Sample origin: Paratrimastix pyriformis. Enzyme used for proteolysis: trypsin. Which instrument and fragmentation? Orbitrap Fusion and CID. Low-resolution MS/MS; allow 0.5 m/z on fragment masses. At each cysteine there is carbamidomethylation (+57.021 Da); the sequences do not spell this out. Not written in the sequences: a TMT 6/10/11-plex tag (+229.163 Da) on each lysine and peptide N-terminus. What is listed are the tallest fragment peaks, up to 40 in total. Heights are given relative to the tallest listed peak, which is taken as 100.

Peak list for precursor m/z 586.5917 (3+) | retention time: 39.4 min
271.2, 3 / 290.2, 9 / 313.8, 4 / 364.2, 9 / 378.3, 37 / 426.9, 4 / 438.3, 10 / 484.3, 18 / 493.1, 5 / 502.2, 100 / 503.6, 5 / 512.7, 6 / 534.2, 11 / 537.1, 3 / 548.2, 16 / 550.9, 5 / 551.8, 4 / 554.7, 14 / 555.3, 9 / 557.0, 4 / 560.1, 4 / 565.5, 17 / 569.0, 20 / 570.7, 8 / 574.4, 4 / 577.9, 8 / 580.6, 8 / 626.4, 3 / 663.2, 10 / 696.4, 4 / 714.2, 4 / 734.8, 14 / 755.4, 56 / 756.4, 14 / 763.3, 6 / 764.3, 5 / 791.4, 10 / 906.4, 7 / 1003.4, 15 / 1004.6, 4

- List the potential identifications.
  HAMGEPDGAEEDDR
Chance of being right: 0.99

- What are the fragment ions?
  y9++ 502.2; b5 755.4; b5++ 378.3; b7++ 484.3; b9++ 548.2; y9 1003.4; b12++ 734.8; b5 iso1 756.4; y4 534.2; b2 438.3; y5 663.2; y7 791.4; y2 290.2; precursor-H2O+++ 580.6; y8 906.4; b8++ 512.7; b4++ 313.8; y9 iso1 1004.6; b6++ 426.9; y13++ 696.4; b4 626.4

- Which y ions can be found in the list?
  y2, y4, y5, y7, y8, y9 and y13.

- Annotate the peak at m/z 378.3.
  m/z 378.3 is due to b5++, that is, the first 5 residues (HAMGE), charge 2+.

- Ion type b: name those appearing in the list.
  b2, b4, b5, b6, b7, b8, b9 and b12.